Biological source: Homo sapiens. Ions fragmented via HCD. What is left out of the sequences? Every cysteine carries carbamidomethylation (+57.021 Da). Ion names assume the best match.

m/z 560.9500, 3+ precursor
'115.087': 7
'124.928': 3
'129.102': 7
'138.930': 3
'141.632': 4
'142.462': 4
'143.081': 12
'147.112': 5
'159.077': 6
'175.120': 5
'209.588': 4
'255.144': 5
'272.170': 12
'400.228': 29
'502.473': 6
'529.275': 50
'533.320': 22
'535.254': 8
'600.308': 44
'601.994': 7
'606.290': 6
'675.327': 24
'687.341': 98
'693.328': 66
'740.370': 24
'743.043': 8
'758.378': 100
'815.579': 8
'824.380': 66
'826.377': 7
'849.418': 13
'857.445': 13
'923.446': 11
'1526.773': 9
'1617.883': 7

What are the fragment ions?
175.120: y1 +R; 272.170: y2 +P; 400.228: y3 +Q; 529.275: y4 +E; 600.308: y5 +A; 687.341: y6 +S; 758.378: y7 +A; 857.445: y8 +V; 824.380: b8; 923.446: b9 +V; 255.144: y2-NH3; 740.370: y7-H2O; 675.327: b7-H2O; 159.077: int(AS)

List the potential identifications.
1. KTSTTSSMVASAEQPR, highly likely

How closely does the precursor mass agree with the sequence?
Compared with the calculated m/z (560.9456), the error amounts to +7.9 ppm.

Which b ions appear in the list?
b8 and b9.

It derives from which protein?
Protein phosphatase inhibitor 2 family member B (PPP1R2B, Q6NXS1), residues 18 to 33; it is shared, with other genes numbering 1.

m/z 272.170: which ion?
m/z 272.170 is labelled y2, which refers to the last 2 residues (PR), charge 1+.